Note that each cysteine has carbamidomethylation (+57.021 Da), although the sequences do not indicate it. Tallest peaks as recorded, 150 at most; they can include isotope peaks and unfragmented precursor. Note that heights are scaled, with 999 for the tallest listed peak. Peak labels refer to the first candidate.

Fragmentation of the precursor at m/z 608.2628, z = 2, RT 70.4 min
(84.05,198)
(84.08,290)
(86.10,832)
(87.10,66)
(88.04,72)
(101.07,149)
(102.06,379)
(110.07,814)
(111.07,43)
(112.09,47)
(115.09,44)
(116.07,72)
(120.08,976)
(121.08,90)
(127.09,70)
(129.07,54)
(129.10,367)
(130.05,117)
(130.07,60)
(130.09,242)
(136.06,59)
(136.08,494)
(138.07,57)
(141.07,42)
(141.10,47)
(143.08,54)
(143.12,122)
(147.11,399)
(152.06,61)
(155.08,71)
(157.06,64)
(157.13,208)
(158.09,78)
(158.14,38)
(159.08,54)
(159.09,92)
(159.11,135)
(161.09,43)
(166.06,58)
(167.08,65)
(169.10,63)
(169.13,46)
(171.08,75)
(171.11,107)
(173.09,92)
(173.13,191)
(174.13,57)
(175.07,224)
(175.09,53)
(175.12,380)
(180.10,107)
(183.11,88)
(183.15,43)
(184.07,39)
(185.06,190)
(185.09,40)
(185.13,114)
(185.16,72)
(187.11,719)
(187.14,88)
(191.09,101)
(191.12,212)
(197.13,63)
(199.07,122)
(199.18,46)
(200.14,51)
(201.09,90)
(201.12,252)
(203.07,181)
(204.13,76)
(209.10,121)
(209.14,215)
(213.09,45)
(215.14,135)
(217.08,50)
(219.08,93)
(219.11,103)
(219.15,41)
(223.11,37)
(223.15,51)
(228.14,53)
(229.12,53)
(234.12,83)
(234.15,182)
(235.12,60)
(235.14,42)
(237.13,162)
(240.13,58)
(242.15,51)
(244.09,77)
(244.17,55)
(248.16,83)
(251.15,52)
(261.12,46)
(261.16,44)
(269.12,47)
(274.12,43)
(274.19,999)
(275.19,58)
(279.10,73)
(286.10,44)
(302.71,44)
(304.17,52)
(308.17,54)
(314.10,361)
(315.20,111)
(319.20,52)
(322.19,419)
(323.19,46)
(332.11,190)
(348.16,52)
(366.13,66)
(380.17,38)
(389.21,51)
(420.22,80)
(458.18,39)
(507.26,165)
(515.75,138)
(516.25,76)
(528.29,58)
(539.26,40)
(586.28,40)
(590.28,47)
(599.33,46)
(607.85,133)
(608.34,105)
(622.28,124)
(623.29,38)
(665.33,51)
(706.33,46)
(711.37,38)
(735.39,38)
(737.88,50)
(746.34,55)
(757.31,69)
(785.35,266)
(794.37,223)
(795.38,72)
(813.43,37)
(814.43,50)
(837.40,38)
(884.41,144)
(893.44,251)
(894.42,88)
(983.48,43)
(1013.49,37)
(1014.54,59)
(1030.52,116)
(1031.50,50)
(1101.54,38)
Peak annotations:
* 147.11 = y1 +K
* 234.15 = y2 +S
* 420.22 = y3 +W
* 507.26 = y4 +S
* 622.28 = y5 +D
* 785.35 = y6 +Y
* 884.41 = y7 +V
* 203.07 = b2 +DS
* 332.11 = b3 +E
* 129.10 = y1-H2O
* 130.09 = y1-NH3
* 185.06 = b2-H2O
* 314.10 = b3-H2O
* 88.04 = a1
* 175.07 = a2
* 366.13 = int YDS
* 84.05 = Imm-E-H2O
* 84.08 = Imm-K-NH3
* 102.06 = Imm-E
* 136.08 = Imm-Y
* 159.09 = Imm-W
Matches:
1. DSEVYDSWSK | 99%
Modifications: none; Mass error: +1.6 ppm; Bond coverage: 8 of 9; Source protein: SET domain-containing protein (CELE_ZK1053.4, O45995); Species: Caenorhabditis elegans; Measured neutral mass: 1214.511 Da

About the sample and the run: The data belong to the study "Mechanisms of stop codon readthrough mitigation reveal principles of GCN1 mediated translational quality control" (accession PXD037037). The study covers Caenorhabditis elegans and Homo sapiens. Enzyme used for proteolysis: trypsin. Precursors were fragmented using HCD; instrument: Q Exactive HF.